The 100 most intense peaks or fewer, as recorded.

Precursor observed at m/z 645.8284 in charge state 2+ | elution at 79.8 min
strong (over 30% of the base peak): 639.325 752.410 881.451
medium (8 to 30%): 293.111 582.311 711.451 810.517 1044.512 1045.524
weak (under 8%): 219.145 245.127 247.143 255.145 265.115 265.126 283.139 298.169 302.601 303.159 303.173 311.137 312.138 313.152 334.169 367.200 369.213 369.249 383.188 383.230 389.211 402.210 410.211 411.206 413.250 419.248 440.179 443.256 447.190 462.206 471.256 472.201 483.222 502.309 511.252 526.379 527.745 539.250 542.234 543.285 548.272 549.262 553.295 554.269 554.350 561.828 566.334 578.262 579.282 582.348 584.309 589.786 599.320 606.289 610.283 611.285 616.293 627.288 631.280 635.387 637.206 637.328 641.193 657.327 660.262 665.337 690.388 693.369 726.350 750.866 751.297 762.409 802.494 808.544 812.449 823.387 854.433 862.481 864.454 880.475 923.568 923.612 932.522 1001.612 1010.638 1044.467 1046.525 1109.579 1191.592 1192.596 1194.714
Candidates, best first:
1) VFYEIGYFPR: 99%
Modifications: none
Precursor error: -1.7 ppm
Share of listed intensity explained: 59%
Bonds covered: 7 of 9
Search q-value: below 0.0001
Protein match: Meiotically up-regulated gene 190 protein (mug190, Q9USG8)
Organism: Schizosaccharomyces pombe
Precursor neutral mass: 1289.642 Da
Stretches of unproven order: F8-R10
Matched peaks: 219.145 is a2 | 245.127 is internal FP | 247.143 is b2 | 255.145 is y2-NH3 | 293.111 is internal YE | 311.137 is internal FY | 402.210 is y3-NH3 | 410.211 is b3 | 419.248 is y3 | 440.179 is internal FYE | 511.252 is a4 | 539.250 is b4 | 582.311 is y4 | 637.328 is parent-NH3 2+ | 639.325 is y5 | 752.410 is y6 | 881.451 is y7 | 1044.512 is y8 | 1045.524 is y8 iso1 | 1046.525 is y8 iso2 | 1191.592 is y9

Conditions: The sample derives from Schizosaccharomyces pombe 927. Sample details: material: mitochondria; extract: anti-cMyc immunoprecipitate. enzyme=trypsin. Data acquired on timsTOF Pro.